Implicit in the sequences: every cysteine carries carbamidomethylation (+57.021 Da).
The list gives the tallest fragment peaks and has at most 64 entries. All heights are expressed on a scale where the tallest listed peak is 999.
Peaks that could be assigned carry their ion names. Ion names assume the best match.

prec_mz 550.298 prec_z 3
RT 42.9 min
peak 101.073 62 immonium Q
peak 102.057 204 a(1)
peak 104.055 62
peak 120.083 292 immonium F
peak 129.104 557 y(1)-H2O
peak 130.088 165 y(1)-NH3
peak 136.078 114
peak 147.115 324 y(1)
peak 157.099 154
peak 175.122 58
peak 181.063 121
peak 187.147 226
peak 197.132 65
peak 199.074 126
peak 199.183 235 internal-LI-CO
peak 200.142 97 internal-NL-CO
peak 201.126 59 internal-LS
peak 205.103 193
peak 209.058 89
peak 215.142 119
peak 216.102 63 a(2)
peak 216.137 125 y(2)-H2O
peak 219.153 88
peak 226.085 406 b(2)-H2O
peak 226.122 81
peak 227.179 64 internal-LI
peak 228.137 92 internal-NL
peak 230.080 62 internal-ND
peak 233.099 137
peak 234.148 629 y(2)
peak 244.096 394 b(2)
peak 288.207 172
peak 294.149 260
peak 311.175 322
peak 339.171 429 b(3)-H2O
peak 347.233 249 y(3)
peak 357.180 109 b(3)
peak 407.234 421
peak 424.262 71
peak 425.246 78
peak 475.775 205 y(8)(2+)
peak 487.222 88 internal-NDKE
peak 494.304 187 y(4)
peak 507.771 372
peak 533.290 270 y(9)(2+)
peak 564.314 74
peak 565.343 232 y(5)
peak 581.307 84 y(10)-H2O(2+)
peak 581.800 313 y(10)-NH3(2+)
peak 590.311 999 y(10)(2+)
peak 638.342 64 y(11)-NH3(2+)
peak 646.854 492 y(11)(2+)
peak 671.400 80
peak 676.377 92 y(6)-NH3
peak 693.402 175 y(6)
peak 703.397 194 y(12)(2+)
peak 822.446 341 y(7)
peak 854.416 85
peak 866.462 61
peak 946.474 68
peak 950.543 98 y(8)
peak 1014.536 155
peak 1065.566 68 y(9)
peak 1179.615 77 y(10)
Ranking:
1) ENLINDKEQAFLSK | 99%
Calculated monoisotopic mass: 1647.8468 Da | Explained intensity: 69% | Cleavages seen: 12 of 13 | Protein: DNA polymerase I (polA, A0AAW8R8W9) | Protein's organism: Carnobacterium divergens | Precursor neutral mass: 1647.872 Da

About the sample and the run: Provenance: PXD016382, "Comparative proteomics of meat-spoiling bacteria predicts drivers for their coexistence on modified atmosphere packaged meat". Protease: trypsin. How were the spectra acquired? On Q Exactive HF-X, using HCD.